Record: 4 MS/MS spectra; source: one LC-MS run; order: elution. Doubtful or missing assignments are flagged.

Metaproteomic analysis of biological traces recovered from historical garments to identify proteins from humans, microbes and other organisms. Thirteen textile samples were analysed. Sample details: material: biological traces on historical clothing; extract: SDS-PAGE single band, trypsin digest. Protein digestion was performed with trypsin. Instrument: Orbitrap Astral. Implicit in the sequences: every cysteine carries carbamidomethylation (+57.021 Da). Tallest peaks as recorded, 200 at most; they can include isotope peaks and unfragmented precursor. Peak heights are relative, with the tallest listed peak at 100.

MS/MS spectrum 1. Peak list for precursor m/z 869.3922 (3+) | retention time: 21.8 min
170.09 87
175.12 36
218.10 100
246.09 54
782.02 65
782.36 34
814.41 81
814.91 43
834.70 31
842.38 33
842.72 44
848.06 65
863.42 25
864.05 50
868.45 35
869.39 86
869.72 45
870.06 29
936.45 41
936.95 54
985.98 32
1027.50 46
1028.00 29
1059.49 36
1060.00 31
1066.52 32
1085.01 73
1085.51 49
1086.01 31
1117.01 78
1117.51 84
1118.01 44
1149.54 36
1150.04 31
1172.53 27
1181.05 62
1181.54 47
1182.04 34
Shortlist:
1. NMQDM(ox)VEDYRNKYEDEINKR [0.90]
Interpreted peaks: {"175.12": "y1", "218.10": "a2", "246.09": "b2", "814.41": "y12++", "814.91": "y12++ M+1", "848.06": "prec-CH4SO+++", "863.42": "y13-NH3++", "869.39": "prec+++", "869.72": "prec+++ M+1", "870.06": "prec+++ M+2", "936.45": "y14++", "936.95": "y14++ M+1", "985.98": "y15++", "1027.50": "y16-CH4SO++", "1028.00": "y16-CH4SO++ M+1", "1059.49": "y16++", "1060.00": "y16++ M+1", "1066.52": "y8", "1085.01": "y17-CH4SO++", "1085.51": "y17-CH4SO++ M+1", "1086.01": "y17-CH4SO++ M+2", "1117.01": "y17++", "1117.51": "y17++ M+1", "1118.01": "y17++ M+2", "1172.53": "y18-NH3++", "1181.05": "y18++", "1181.54": "y18++ M+1", "1182.04": "y18++ M+2"}

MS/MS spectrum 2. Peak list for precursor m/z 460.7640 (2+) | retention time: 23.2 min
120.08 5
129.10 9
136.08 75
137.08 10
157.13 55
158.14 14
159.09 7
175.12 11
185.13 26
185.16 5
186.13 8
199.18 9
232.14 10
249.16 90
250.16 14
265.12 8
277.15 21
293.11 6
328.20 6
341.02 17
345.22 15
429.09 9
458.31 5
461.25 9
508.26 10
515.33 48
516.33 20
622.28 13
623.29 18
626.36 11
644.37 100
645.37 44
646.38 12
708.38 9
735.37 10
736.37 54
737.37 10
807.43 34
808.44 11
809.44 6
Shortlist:
1. LYEGILGR [0.98]
Interpreted peaks: {"136.08": "immonium Y", "137.08": "immonium Y M+1", "175.12": "y1", "232.14": "y2", "249.16": "a2", "250.16": "a2 M+1", "265.12": "YE-CO internal", "277.15": "b2", "293.11": "YE internal", "328.20": "y3-NH3", "345.22": "y3", "458.31": "y4", "515.33": "y5", "516.33": "y5 M+1", "626.36": "y6-H2O", "644.37": "y6", "645.37": "y6 M+1", "646.38": "y6 M+2", "807.43": "y7", "808.44": "y7 M+1", "809.44": "y7 M+2"}

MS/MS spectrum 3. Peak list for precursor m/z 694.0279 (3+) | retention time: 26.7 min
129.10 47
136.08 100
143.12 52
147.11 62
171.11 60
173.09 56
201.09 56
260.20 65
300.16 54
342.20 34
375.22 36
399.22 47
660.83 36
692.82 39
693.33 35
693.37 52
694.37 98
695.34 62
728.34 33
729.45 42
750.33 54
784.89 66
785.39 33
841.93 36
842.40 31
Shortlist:
1. GLEVIIAGAGGAAHLPGM(ox)CAAK [0.45]
2. GIEVIIAGAGGAAHLPGM(ox)CAAK [0.45]
I/L variants: identical fragment masses.
Interpreted peaks, taking the likeliest candidate: {"129.10": "y1-H2O", "143.12": "a2", "147.11": "y1", "171.11": "b2", "300.16": "b3", "342.20": "LEV internal", "399.22": "b4", "728.34": "y16++", "750.33": "y7", "784.89": "y17++", "785.39": "y17++ M+1"}

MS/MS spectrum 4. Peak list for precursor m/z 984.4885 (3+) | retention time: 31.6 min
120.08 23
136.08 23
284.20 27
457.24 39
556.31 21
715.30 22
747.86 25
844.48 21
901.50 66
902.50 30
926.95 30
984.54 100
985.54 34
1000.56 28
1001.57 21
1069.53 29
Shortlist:
1. GLLAGEYDHIPEQAFYM(ox)VGGIDEVIAK [0.60]
2. something unlisted [0.40]
Interpreted peaks: {"120.08": "immonium F", "136.08": "immonium Y", "284.20": "b3", "747.86": "b14++", "844.48": "y8", "901.50": "y9", "902.50": "y9 M+1", "1000.56": "y10", "1001.57": "y10 M+1", "1069.53": "b10"}